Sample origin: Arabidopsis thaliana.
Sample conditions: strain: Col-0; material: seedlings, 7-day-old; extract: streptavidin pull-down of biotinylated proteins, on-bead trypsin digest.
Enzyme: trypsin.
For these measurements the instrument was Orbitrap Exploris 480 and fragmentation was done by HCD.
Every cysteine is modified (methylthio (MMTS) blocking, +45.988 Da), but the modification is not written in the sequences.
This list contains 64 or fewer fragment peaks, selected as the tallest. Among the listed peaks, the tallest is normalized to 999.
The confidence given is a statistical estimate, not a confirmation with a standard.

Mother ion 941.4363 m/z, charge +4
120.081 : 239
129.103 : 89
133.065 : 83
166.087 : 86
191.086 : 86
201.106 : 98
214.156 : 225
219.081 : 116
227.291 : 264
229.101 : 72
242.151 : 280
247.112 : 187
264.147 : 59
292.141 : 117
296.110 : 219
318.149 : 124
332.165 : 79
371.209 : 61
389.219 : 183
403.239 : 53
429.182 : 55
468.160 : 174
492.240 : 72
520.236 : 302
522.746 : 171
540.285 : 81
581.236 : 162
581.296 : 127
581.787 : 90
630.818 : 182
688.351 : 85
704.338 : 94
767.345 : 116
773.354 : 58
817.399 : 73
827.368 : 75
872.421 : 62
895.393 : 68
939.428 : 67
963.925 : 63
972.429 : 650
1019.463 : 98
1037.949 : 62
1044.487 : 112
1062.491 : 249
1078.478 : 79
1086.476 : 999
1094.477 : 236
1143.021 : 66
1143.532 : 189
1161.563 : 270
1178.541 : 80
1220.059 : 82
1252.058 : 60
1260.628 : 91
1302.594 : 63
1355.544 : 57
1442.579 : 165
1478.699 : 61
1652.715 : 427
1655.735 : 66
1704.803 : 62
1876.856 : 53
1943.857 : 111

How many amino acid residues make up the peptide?
35 residues.

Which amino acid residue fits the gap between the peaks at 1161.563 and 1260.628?
Peak-to-peak difference 99.065; matches valine (V), residue mass 99.068.

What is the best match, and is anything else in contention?
#1 QIFPAMETSGVVM(+15.99)AIPMPGHPISSQEEDSVLGDCK - firm, 98%

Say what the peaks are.
imm F (120.081) | y1-H2O (129.103) | internal M(+15.99)A-CO (191.086) | internal PM-CO (201.106) | a2 (214.156) | internal M(+15.99)A (219.081) | internal PM (229.101) | b2 (242.151) | internal VM(+15.99) (247.112) | internal PGH (292.141) | y2 (296.110) | internal VM(+15.99)A (318.149) | internal M(+15.99)AI (332.165) | b3-H2O (371.209) | b3 (389.219) | internal PAME (429.182) | y4 (468.160) | internal PMPGH (520.236) | b5-NH3 (540.285) | b6 (688.351) | y7 (767.345) | b7 (817.399) | y16^2+ (895.393) | y18-NH3^2+ (963.925) | y18^2+ (972.429) | y19^2+ (1037.949) | b10-H2O (1044.487) | b10 (1062.491) | y20^2+ (1086.476) | y21^2+ (1143.021) | b11 (1161.563) | y22^2+ (1178.541) | y23-CH4SO^2+ (1220.059) | y23^2+ (1252.058) | b12 (1260.628) | y12 (1355.544) | y13 (1442.579) | b14 (1478.699) | y15 (1652.715) | y18 (1943.857)

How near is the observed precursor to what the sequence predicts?
Error in ppm: +1.1 (calculated m/z 941.4353).

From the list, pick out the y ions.
y2, y4, y7, y12, y13, y15, y16, y18, y19, y20, y21, y22 and y23.

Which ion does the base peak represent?
At m/z 1086.476 the ion is y20^2+, which denotes the last 20 residues (PMPGHPISSQEEDSVLGDCK), charge 2+.

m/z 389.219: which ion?
Assignment for m/z 389.219: b3, i.e. the first 3 residues (QIF), charge 1+.